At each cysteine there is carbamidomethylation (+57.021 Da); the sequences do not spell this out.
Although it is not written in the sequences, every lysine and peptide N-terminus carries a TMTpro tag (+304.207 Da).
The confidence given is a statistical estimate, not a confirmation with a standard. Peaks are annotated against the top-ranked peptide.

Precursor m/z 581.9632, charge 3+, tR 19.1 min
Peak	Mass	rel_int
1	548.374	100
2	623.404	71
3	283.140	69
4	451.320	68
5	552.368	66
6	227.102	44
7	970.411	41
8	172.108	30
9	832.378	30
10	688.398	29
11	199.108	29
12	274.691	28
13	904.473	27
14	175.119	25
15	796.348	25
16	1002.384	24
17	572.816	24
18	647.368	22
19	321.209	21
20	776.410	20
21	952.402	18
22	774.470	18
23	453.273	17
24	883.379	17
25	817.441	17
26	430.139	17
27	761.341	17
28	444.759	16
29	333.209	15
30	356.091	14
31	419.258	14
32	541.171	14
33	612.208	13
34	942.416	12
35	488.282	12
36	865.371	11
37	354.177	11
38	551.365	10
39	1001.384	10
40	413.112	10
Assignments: 451.320: y1 +K, 548.374: y2 +P, 274.691: y2 2+, 774.470: y4 +PE, 796.348: b4, 883.379: b5 +S, 970.411: b6 +S, 865.371: b5-H2O, 952.402: b6-H2O, 942.416: a6
Plausible peptides: {"SECDSSPEPK": "almost certain"}
PTMs: only the fixed ones | Chemical formula: C60[13C]14H120N14[15N]4O27S | Share of listed intensity explained: 31% | Cleavages seen: 5 of 9 | Organism: Mus musculus

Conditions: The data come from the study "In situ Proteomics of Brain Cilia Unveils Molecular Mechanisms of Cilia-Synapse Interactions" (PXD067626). The biological material was derived from Mus musculus. Experimental condition: extract: streptavidin-enriched biotinylated proteins; fraction: fraction 1. The proteins underwent trypsin digestion. The spectra were recorded with HCD fragmentation.